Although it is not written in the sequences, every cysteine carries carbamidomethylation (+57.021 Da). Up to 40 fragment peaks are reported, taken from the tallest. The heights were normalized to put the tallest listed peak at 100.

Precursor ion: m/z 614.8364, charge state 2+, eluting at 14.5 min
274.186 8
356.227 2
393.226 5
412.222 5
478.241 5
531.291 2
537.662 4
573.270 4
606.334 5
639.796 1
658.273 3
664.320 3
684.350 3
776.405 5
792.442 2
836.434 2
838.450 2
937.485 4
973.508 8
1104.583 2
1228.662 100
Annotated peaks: [(274.19, "y2 +VR"), (836.43, "y8"), (973.51, "y9 +H"), (478.24, "b9(2+)"), (937.49, "b9-H2O"), (606.33, "precursor-NH3(2+)"), (1228.66, "precursor")]
Suggested sequence: VRHPGAHAEVR, probability 0.90
Calculated monoisotopic mass: 1227.6585 Da; Intensity explained: 75%; Bonds covered: 3 of 10; Source protein: FeS assembly protein SufD (sufD, A0A0H3C7S9); Position in protein: 179-189

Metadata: The sample is from Caulobacter vibrioides NA1000. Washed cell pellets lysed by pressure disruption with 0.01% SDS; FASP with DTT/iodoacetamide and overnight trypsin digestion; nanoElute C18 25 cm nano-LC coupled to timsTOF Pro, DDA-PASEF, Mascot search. Conditions of this sample: strain: NA1000; material: whole cells. The sample was digested using trypsin. Source instrument: timsTOF Pro.